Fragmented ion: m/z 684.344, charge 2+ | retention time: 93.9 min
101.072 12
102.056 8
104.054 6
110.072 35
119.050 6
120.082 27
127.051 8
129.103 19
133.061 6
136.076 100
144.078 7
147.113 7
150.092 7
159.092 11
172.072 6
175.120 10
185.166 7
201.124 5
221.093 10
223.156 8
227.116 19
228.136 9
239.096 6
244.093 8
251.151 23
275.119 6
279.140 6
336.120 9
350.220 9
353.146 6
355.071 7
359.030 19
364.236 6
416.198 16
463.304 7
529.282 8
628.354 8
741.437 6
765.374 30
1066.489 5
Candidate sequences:
#1 YGDQYIVLHLM(ox) (prob. 0.90)
Modifications: oxidation on M11
Chemical formula: C63H94N14O18S
Theoretical neutral mass: 1366.6591 Da
Share of listed intensity explained: 48%
Backbone bonds with an ion: 7 of 10
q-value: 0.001
Species: Kuenenia stuttgartiensis
Observed mass: 1366.673 Da
Explained peaks: imm. Q 101.072, y1-CH4SO 102.056, imm. M 104.054, imm. H 110.072, imm. Y 136.076, b2 221.093, y2 279.140, b3 336.120, int VLH 350.220, int LHL 364.236, y3 416.198, int IVLH 463.304, y4 529.282, y5 628.354, y6 741.437

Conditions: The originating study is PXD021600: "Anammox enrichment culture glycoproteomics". The study covers Candidatus Kuenenia stuttgartensis and Candidatus Brocadia sapporoensis. The study characterises the surface-layer protein glycosylation of anammox bacteria, mainly Ca. Kuenenia stuttgartiensis, using a new untargeted glycoproteomics approach that bins glycan masses from high-resolution shotgun proteomics data. Enrichment culture biomass and a gel-isolated putative surface-layer protein of Ca. Brocadia sapporoensis were analysed. The sample: material: enrichment culture biomass. Enzyme used for proteolysis: trypsin. Instrument: Q Exactive, HCD.